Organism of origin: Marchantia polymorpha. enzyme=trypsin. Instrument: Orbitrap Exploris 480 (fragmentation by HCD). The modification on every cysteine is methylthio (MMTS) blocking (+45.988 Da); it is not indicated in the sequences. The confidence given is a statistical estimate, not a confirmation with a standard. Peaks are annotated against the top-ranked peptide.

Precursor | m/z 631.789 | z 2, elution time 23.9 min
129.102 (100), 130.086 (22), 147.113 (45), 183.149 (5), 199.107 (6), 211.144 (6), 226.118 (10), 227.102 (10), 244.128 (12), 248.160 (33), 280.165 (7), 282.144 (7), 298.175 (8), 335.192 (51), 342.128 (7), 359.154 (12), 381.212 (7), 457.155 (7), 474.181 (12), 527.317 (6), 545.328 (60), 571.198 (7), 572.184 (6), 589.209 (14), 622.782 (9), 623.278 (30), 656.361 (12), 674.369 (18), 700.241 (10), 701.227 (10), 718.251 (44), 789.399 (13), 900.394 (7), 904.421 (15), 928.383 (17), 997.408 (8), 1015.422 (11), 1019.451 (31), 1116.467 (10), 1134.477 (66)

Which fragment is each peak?
129.102 -> y1-H2O+, 130.086 -> y1-NH3+, 147.113 -> y1+, 183.149 -> int PL-CO, 211.144 -> int PL, 226.118 -> b2-H2O+, 227.102 -> b2-NH3+, 244.128 -> b2+, 248.160 -> y2+, 280.165 -> int PLS-H2O, 298.175 -> int PLS, 335.192 -> y3+, 342.128 -> b3-NH3+, 359.154 -> b3+, 457.155 -> b4-NH3+, 474.181 -> b4+, 527.317 -> y5-H2O+, 545.328 -> y5+, 571.198 -> b5-H2O+, 572.184 -> b5-NH3+, 589.209 -> b5+, 622.782 -> precursor-H2O++, 623.278 -> precursor-NH3++, 656.361 -> y6-H2O+, 674.369 -> y6+, 700.241 -> b6-H2O+, 701.227 -> b6-NH3+, 718.251 -> b6+, 789.399 -> y7+, 900.394 -> a8+, 904.421 -> y8+, 928.383 -> b8+, 997.408 -> b9-H2O+, 1015.422 -> b9+, 1019.451 -> y9+, 1116.467 -> b10+, 1134.477 -> y10+

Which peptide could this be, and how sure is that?
1. KDDDDEPLSTK (99%)

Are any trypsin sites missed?
Cleavage did not occur after K1; the total is 1.

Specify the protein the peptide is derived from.
Tudor domain-containing protein (Mp_3g13850, A0AAF6B0I8), residues 1885 to 1895.

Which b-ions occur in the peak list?
b2, b3, b4, b5, b6, b8, b9 and b10.